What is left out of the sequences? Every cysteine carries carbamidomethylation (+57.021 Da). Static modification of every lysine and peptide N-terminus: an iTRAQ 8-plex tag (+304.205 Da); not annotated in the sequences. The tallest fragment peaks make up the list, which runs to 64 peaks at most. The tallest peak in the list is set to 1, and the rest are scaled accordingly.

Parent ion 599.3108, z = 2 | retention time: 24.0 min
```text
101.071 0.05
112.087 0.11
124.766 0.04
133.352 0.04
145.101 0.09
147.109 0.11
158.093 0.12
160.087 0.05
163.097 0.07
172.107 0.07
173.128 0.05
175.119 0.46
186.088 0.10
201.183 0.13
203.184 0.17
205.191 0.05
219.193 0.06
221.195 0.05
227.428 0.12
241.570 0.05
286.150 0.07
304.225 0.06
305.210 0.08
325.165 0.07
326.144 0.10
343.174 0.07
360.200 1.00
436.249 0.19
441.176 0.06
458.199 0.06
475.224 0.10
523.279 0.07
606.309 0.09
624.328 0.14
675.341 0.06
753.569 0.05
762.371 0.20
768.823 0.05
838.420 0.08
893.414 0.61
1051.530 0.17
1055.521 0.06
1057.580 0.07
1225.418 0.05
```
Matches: {"MSTVDGQR": "near certain"}
PTMs: only the fixed ones
Monoisotopic mass: 1196.6126 Da
Share of listed intensity explained: 53%
Bond coverage: 6 of 7
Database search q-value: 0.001
Neutral mass: 1196.607 Da
Peaks accounted for:
| m/z | ion |
|---|---|
| 101.071 | Q immonium |
| 112.087 | R-NH3 immonium |
| 158.093 | y1-NH3 |
| 175.119 | y1 |
| 186.088 | internal GQ |
| 286.150 | y2-NH3 |
| 305.210 | cleaved tag |
| 343.174 | y3-NH3 |
| 360.200 | y3 |
| 436.249 | b1 |
| 458.199 | y4-NH3 |
| 475.224 | y4 |
| 523.279 | b2 |
| 624.328 | b3 |
| 675.341 | y6 |
| 762.371 | y7 |
| 838.420 | b5 |

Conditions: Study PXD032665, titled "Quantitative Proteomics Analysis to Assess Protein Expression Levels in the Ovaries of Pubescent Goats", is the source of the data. The sample comes from Capra hircus. The sample: strain: Anhui white goat; material: ovary; itraq mix: prepubertal and pubertal ovaries. Proteolytic enzyme: trypsin. Measurements were performed with Q Exactive HF as the instrument.